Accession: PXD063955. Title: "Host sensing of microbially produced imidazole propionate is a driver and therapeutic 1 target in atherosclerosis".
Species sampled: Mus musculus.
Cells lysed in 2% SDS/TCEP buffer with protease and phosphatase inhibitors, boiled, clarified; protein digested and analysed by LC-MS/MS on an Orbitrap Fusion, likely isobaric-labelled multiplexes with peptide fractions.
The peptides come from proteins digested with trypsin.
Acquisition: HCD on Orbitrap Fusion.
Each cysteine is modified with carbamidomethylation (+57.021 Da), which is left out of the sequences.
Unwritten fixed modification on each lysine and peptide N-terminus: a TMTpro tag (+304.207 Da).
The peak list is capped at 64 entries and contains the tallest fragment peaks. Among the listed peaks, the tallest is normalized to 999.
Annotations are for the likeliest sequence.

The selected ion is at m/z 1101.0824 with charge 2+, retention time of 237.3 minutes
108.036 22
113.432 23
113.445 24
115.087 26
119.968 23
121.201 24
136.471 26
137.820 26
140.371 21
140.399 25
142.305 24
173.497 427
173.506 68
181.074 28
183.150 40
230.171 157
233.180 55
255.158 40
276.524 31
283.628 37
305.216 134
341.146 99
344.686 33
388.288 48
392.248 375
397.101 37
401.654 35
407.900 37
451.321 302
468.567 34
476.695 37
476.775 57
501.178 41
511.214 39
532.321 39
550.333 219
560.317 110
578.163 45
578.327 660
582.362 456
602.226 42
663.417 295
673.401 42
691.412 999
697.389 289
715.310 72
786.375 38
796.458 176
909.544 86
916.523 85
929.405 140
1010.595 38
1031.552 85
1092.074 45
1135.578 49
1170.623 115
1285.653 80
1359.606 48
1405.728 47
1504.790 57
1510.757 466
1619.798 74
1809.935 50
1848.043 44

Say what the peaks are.
y(1)+ +K	451.32
y(2)+ +M	582.36
y(3)+ +D	697.39
y(4)+ +V	796.46
y(5)+ +L	909.54
y(6)+ +T	1010.60
y(7)+ +C	1170.62
y(8)+ +D	1285.65
y(10)+ +PQ	1510.76
y(12)+ +WL	1809.94
b(1)+ +S	392.25
b(2)+ +W	578.33
b(3)+ +L	691.41
b(5)+ +PQ	916.52
b(6)+ +D	1031.55
b(9)+ +CTL	1405.73
b(10)+ +V	1504.79
b(11)+ +D	1619.80
b(2)-H2O+	560.32
b(3)-H2O+	673.40
a(2)+	550.33
a(3)+	663.42
precursor-H2O++	1092.07
int. PQD	341.15
int. PQDC	501.18
int. PQDCT	602.23
int. PQDCTL	715.31
tag ion	305.22

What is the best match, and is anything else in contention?
#1 SWLPQDCTLVDMK: confident, 99%

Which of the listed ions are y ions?
y1, y2, y3, y4, y5, y6, y7, y8, y10 and y12.

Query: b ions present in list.
b1, b2, b3, b5, b6, b9, b10 and b11.